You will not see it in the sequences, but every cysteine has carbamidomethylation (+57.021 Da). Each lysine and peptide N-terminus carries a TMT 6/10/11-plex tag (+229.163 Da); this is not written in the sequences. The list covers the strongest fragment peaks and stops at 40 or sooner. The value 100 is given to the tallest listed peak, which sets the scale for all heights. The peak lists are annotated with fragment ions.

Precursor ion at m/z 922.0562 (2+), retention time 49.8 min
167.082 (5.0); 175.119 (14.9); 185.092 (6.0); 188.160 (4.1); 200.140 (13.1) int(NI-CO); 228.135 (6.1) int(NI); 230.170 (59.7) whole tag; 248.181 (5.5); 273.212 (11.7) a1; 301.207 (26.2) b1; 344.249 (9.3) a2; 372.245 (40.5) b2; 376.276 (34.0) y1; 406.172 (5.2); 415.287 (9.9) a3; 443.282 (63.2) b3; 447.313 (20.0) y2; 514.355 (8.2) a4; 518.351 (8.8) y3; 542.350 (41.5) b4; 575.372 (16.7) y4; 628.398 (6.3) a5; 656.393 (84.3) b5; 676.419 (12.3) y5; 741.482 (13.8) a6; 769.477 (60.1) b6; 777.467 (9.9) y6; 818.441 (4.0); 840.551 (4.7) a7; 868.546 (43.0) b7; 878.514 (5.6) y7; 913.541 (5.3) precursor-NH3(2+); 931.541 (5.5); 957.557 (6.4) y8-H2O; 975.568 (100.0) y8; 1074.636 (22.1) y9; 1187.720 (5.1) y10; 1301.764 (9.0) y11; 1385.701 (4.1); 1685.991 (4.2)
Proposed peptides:
1) AAAVNIVPTTTGAAK (very high)
Mods: only the fixed ones | Elemental formula: C76[13C]8H145N19[15N]2O24 | Calculated monoisotopic mass: 1842.0980 Da | Precursor mass error: -0.1 ppm | Matched intensity: 93% | Bond coverage: 14 of 14

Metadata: Biological source: Synechococcus elongatus PCC 7942 = FACHB-805. Experimental condition: strain: PCC 7942. Cleaved with trypsin. Instrument = Q Exactive HF.